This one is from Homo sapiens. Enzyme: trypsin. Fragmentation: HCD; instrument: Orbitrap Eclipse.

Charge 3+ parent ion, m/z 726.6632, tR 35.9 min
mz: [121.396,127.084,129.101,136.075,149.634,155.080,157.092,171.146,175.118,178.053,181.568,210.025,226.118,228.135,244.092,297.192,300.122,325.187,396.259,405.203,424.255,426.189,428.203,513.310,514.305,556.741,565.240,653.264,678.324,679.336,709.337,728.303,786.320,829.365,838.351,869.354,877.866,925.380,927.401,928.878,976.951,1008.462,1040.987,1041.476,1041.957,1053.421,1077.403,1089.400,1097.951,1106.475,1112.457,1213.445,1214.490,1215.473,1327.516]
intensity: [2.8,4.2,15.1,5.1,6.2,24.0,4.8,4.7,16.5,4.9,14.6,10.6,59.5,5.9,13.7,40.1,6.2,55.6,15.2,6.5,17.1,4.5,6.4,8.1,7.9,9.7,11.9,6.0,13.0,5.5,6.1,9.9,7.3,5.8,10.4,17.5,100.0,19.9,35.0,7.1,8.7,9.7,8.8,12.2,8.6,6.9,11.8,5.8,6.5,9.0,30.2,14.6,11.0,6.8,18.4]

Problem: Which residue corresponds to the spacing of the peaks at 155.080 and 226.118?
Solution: The gap equals 71.038 and corresponds to alanine (A), which has a residue mass of 71.037.

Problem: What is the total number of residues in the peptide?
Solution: 19 residues.

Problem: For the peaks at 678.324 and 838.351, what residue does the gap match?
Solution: It works out to 160.027, which fits cysteine (C) with carbamidomethylation (residue mass 160.031).

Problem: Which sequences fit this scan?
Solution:
  PGAVVPSDKNC[Carbamidomethyl]QSC[Carbamidomethyl]LC[Carbamidomethyl]TER	confident, 99%

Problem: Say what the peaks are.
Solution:
a2+	127.084
b2+	155.080
y1+	175.118
b3+	226.118
internal GAV	228.135
a4+	297.192
b4+	325.187
a5+	396.259
y3+	405.203
b5+	424.255
y4+	565.240
y5+	678.324
y11++	728.303
y6+	838.351
y14-NH3++	869.354
y14++	877.866
y7+	925.380
y15++	927.401
y10+	1327.516

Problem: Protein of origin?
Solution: Mucin-5AC (MUC5AC, P98088), residues 1246 to 1264.

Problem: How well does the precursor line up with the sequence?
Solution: Theory gives m/z 726.6627; the error is then +0.6 ppm.

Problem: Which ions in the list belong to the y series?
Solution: y1, y3, y4, y5, y6, y7, y10, y11, y14 and y15.

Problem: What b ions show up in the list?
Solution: b2, b3, b4 and b5.